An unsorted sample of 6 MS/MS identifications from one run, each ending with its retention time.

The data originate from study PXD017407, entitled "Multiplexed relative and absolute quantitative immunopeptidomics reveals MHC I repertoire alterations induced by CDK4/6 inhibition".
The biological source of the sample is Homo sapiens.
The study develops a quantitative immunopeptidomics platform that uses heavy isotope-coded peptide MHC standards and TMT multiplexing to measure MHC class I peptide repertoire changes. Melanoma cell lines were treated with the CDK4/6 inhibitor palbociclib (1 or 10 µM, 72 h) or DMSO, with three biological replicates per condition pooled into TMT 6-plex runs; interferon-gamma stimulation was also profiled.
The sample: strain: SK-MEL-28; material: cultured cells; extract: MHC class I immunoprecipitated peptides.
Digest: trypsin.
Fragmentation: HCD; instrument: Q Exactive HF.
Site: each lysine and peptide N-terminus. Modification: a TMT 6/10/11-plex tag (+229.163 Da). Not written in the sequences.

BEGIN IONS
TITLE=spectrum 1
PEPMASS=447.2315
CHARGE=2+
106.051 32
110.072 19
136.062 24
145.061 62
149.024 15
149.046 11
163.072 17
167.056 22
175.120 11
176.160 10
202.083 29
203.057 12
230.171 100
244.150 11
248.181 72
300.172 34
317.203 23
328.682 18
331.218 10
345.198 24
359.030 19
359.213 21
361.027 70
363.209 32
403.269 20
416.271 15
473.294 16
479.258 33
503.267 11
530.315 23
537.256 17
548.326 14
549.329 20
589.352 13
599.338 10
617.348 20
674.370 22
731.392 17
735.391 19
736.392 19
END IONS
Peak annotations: y1 +S (106.051); y2 +G (163.072); b1 +S (317.203); b2 +V (416.271); b3 +G (473.294); b4 +G (530.315); b5 +S (617.348); b6 +G (674.370); b7 +G (731.392); y2-H2O (145.061); y3-H2O (202.083); b5-H2O (599.338); a5 (589.352); tag ion (230.171)
Possible identities:
#1 SVGGSGGGS (99%)
Retention time: 34.5 min

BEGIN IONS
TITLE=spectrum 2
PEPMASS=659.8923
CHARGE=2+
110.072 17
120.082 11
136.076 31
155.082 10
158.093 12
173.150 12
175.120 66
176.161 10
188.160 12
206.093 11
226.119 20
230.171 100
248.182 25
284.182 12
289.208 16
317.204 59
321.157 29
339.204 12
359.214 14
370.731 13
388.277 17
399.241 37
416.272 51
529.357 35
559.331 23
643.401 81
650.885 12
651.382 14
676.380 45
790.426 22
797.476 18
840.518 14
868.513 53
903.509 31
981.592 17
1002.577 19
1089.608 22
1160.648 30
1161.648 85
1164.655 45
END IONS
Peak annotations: y1 +R (175.120); y6 (676.380); y7 +N (790.426); y8 +I (903.509); y9 +V (1002.577); b1 +S (317.204); b2 +V (416.272); b3 +I (529.357); b4 +N (643.401); b6 +PG (797.476); b7 +A (868.513); b8 +I (981.592); y1-NH3 (158.093); y2-NH3 (321.157); a1 (289.208); a2 (388.277); a7 (840.518); precursor-H2O++ (650.885); precursor-NH3++ (651.382); int PG (155.082); int PGA (226.119); int PGAI (339.204); imm Y (136.076); tag ion (230.171)
Possible identities:
#1 SVINPGAIYR (99%)
Retention time: 129.1 min

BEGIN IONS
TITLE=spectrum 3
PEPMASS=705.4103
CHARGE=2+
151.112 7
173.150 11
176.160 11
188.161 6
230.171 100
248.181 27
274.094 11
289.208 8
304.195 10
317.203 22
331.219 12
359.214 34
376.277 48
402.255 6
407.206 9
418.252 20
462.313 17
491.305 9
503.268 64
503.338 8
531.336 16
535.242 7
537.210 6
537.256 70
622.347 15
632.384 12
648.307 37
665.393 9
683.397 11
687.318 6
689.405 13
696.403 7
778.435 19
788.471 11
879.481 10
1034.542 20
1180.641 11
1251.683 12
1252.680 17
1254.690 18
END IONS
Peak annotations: y1 +K (376.277); y2 +D (491.305); y3 +M (622.347); y5 +GV (778.435); y6 +T (879.481); b1 +S (317.203); b2 +T (418.252); b3 +I (531.336); b4 +T (632.384); b5 +G (689.405); b6 +V (788.471); b8 +MD (1034.542); a1 (289.208); a3 (503.338); precursor-H2O++ (696.403); tag ion (230.171)
Possible identities:
#1 STITGVMDK (99%)
Retention time: 96.4 min

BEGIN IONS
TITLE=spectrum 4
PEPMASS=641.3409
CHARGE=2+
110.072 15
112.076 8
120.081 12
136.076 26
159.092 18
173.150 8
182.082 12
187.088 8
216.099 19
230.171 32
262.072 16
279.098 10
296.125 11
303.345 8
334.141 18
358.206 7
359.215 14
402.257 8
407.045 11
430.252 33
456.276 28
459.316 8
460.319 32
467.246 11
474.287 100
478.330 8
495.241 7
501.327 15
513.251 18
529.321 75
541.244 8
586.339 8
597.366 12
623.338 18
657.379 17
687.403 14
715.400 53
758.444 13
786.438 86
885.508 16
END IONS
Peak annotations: y1 +Y (182.082); y2 +N (296.125); b1 +E (359.215); b2 +A (430.252); b3 +V (529.321); b4 +W (715.400); b5 +A (786.438); b6 +V (885.508); y2-NH3 (279.098); a2 (402.257); a3 (501.327); a4 (687.403); a5 (758.444); int TN (216.099); imm Y (136.076); imm W (159.092); tag ion (230.171)
Possible identities:
#1 EAVWAVTNY (99%)
Retention time: 137.0 min

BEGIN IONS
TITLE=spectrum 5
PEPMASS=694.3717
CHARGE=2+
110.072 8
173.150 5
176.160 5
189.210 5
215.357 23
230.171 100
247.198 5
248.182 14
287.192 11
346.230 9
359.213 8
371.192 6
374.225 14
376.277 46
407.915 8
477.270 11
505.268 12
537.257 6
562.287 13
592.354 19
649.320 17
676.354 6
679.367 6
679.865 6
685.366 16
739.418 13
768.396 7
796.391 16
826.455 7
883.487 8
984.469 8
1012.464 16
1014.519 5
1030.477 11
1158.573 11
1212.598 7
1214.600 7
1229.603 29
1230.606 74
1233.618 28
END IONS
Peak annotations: y1 +K (376.277); y3 +SE (592.354); y4 +F (739.418); y5 +S (826.455); y7 +MG (1014.519); b1 +G (287.192); b2 +S (374.225); b3 +M (505.268); b4 +G (562.287); b5 +S (649.320); b6 +F (796.391); b8 +SE (1012.464); a2 (346.230); a3 (477.270); a6 (768.396); a8 (984.469); precursor-H2O++ (685.366); tag ion (230.171)
Possible identities:
#1 GSMGSFSEK (99%)
Retention time: 83.5 min

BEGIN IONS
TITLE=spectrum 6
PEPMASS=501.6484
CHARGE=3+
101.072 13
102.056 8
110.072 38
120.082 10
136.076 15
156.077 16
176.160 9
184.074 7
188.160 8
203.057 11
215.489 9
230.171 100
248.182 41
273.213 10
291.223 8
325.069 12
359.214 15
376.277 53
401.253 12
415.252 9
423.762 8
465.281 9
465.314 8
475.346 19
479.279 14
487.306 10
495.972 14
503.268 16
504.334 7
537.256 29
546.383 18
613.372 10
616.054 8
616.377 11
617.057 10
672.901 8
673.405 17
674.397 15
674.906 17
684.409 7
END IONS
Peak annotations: y1 +K (376.277); y2 +V (475.346); y3 +A (546.383); b5++ (415.252); b6++ +Q (479.279); b3-NH3 (613.372); b4-NH3 (684.409); precursor-NH3+++ (495.972); imm Q (101.072); tag ion (230.171)
Possible identities:
#1 RMLAQQAVK (99%)
Retention time: 75.6 min